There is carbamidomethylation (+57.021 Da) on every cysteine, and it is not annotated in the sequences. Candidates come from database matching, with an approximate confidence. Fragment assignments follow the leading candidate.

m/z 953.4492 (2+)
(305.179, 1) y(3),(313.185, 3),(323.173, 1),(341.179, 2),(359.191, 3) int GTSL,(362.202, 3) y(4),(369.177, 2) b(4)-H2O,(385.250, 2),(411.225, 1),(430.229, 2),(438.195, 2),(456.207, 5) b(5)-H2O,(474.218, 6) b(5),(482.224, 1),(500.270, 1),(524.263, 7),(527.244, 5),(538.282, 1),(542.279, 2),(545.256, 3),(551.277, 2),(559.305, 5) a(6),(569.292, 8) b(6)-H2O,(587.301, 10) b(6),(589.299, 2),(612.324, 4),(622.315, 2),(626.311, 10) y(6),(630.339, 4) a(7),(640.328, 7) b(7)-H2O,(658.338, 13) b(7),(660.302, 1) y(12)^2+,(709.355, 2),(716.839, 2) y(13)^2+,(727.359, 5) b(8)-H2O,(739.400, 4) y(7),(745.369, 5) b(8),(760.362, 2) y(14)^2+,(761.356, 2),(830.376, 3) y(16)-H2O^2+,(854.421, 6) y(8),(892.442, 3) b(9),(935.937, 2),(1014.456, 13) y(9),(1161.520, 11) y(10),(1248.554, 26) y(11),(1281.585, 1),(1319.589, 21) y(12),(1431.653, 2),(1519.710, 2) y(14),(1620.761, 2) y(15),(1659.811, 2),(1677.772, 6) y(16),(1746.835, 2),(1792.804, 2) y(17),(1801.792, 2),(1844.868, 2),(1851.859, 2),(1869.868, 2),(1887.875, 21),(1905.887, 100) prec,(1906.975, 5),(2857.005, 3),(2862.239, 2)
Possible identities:
* LDGTSLASFCDLTYGGTK, probability 0.99
Molecular formula: C82H128N20O30S
Theoretical neutral mass: 1904.8826 Da
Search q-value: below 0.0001
Source protein: C1q domain-containing protein (c1qb, A0A8K9XB47)
Location: 179-196
Precursor neutral mass: 1904.884 Da
Residues whose order the peaks leave open: T13-Y14, G16-K18

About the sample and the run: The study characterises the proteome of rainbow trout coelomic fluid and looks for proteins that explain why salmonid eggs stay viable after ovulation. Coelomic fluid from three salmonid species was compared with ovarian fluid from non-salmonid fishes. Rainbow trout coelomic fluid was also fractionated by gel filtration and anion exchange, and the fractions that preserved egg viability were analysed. The proteins underwent trypsin digestion. These spectra were measured on timsTOF Pro.